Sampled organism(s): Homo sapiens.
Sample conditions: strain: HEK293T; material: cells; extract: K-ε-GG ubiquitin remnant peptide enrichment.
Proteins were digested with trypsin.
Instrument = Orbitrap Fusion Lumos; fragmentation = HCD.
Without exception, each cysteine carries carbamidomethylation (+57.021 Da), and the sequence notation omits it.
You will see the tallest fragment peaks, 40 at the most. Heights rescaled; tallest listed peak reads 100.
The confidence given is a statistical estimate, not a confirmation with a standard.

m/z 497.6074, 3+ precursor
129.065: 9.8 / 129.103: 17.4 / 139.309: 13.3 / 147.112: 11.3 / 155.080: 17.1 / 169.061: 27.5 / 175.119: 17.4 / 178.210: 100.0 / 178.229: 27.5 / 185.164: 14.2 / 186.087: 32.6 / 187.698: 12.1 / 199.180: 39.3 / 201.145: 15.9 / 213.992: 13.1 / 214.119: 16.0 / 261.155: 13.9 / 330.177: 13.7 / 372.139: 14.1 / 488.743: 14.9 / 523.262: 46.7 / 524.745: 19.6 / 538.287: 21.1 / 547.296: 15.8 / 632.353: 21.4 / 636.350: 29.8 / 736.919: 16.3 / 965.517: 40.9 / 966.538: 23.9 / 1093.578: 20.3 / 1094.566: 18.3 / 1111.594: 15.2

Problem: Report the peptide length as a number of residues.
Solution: Its length is 12 residues.

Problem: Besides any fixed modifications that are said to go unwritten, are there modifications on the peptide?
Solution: Yes. What should be reported: a diglycine remnant of ubiquitin on K7.

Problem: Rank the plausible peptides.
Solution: GQIVQSK[+114.0429]INSFR
Certainty: 99%
Alternative assignments: none

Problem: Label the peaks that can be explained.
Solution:
b2-17: 169.061
y1: 175.119
b2: 186.087
y4: 523.262
y8-18(2+): 538.287
y8(2+): 547.296
y5: 636.350
y7: 965.517
y8: 1093.578